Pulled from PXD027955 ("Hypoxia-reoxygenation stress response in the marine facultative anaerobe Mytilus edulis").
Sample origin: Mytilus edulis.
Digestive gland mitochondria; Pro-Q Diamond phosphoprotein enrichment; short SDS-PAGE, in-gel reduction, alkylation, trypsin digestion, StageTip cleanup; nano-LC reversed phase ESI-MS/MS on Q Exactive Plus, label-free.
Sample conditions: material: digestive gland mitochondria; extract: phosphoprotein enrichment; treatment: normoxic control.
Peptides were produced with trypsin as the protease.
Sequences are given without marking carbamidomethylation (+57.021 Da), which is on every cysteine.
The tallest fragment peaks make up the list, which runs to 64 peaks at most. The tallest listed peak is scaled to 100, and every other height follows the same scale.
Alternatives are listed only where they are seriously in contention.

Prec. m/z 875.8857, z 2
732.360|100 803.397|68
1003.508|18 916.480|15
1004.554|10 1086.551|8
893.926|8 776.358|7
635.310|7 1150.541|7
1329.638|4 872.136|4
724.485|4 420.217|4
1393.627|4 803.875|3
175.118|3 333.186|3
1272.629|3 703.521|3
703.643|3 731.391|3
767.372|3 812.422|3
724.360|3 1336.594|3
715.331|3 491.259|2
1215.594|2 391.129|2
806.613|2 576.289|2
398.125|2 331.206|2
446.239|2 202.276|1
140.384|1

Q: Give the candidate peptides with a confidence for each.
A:
1) DGGQGGEM(ox)SIAPGSASSAR (0.99)

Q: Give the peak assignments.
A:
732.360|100[y_8+] 803.397|68[y_9+]
1003.508|18[y_11+] 916.480|15[y_10+]
1004.554|10[unassigned] 1086.551|8[y_12-CH4SO+]
893.926|8[unassigned] 776.358|7[unassigned]
635.310|7[y_7+] 1150.541|7[y_12+]
1329.638|4[y_15-CH4SO+] 872.136|4[unassigned]
724.485|4[unassigned] 420.217|4[y_4+]
1393.627|4[y_15+] 803.875|3[unassigned]
175.118|3[y_1+] 333.186|3[y_3+]
1272.629|3[unassigned] 703.521|3[unassigned]
703.643|3[unassigned] 731.391|3[unassigned]
767.372|3[unassigned] 812.422|3[unassigned]
724.360|3[unassigned] 1336.594|3[y_14+]
715.331|3[y_8-NH3+] 491.259|2[y_5+]
1215.594|2[y_13-CH4SO+] 391.129|2[int. GGEM(ox)]
806.613|2[unassigned] 576.289|2[unassigned]
398.125|2[b_5-NH3+] 331.206|2[unassigned]
446.239|2[unassigned] 202.276|1[unassigned]
140.384|1[unassigned]

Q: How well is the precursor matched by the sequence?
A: Calc. m/z 875.8867, error -1.1 ppm.

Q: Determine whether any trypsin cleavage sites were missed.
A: No missed cleavages.